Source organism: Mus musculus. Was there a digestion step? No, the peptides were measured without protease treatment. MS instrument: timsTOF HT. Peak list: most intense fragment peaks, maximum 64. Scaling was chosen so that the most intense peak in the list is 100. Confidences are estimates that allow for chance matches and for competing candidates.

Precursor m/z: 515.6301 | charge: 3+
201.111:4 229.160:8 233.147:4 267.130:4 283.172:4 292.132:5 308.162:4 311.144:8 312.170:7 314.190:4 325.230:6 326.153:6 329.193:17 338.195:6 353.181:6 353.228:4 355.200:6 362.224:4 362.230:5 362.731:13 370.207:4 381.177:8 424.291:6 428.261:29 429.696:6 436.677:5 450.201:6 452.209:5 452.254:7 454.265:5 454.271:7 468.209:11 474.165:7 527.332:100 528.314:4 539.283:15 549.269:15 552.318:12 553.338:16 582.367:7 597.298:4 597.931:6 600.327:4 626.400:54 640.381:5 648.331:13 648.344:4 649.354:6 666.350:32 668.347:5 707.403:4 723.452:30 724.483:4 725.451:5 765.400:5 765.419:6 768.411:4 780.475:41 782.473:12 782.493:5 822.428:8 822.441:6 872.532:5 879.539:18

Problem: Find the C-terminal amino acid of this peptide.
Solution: Residue: glycine (G).

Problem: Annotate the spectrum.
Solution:
329.193 y3
428.261 y4
527.332 y5
626.400 y6
723.452 y7
362.230 y7²⁺
780.475 y8
879.539 y9
381.177 b4
468.209 b5
666.350 b7
765.419 b8
822.441 b9
312.170 y3-NH3
292.132 b3-H2O
450.201 b5-H2O
549.269 b6-H2O
648.331 b7-H2O
353.181 a4
353.228 int(VPR)
355.200 int(PASV)
452.254 int(PPASV)
454.265 int(PASVV)
553.338 int(PASVVV)

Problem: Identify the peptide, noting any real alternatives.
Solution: DPPASVVVGPVVVPRG
Assignment confidence: near certain, 99%

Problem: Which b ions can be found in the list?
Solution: b4, b5, b7, b8 and b9.

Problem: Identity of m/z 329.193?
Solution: The ion y3 gives the peak at m/z 329.193; it corresponds to the last 3 residues (PRG), charge 1+.